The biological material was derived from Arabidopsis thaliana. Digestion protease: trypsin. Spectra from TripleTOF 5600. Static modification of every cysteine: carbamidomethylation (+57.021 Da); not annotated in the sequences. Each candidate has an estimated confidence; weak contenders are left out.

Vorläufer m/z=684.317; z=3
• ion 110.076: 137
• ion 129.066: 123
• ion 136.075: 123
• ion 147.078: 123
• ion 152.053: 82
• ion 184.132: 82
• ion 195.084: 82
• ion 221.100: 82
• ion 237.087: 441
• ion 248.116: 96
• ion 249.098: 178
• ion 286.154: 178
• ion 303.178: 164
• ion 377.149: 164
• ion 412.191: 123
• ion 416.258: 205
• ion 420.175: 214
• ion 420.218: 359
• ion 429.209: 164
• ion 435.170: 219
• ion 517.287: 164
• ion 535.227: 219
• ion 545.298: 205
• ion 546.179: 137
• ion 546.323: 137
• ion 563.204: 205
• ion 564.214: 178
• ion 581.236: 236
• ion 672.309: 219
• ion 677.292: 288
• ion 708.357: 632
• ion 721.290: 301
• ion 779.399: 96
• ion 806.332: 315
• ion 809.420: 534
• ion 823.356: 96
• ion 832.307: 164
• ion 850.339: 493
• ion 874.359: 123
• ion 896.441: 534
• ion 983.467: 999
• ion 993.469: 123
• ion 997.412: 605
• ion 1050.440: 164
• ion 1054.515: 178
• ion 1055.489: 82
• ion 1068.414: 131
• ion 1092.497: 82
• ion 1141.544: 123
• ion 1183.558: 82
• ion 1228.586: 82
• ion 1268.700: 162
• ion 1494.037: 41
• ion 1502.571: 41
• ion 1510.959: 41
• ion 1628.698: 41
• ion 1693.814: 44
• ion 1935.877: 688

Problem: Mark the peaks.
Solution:
983.467	y8
708.357	y5
997.412	b9
809.420	y6
896.441	y7
806.332	b7-NH3
677.292	b6-NH3
581.236	b5
435.170	b4-NH3
416.258	y3
545.298	y4
249.098	b2-NH3
286.154	y2-NH3
564.214	b5-NH3
1054.515	y9
303.178	y2
1050.440	b10-H2O
136.075	Y immonium
1141.544	y10
248.116	b2-H2O
823.356	b7
1228.586	y11

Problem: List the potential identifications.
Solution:
1. QHEGELESSASSTYELQR [99%]

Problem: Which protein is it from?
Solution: Large ribosomal subunit protein P3z (RPP3A, Q9SVZ6), residues 19 to 36.

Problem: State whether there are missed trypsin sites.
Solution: There are none.

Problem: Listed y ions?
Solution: y2, y3, y4, y5, y6, y7, y8, y9, y10 and y11.